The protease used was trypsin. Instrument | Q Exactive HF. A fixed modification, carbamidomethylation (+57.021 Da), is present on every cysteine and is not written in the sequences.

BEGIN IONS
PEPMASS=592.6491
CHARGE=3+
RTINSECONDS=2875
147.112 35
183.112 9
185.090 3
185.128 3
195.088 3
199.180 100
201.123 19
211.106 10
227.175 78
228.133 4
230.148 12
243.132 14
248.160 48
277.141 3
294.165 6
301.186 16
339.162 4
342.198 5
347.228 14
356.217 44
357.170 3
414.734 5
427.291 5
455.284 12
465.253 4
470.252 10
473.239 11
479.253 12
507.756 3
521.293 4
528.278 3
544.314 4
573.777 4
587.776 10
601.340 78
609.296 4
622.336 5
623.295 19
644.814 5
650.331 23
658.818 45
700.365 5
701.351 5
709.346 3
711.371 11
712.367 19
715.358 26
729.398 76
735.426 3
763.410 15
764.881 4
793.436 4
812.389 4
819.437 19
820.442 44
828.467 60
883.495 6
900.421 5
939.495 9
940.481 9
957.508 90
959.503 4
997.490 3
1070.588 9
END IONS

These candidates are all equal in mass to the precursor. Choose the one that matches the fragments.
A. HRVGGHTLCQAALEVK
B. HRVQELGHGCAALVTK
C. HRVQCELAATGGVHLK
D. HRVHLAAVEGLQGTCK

Option B.

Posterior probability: 0.99
Interpreted peaks:
mz,ion
147.112,y1
248.160,y2
347.228,y3
819.437,y8
294.165,b2
521.293,b4
650.331,b5
763.410,b6
820.442,b7
957.508,b8
479.253,b8++
507.756,b9++
587.776,b10++
623.295,b11++
658.818,b12++
715.358,b13++
764.881,b14++
230.148,y2-H2O
277.141,b2-NH3
939.495,b8-H2O
940.481,b8-NH3
470.252,b8-H2O++
997.490,b9-NH3
622.336,a5
735.426,a6
183.112,internal-VT-H2O
185.128,internal-AL
195.088,internal-GH
201.123,internal-VT
228.133,internal-VQ
243.132,internal-EL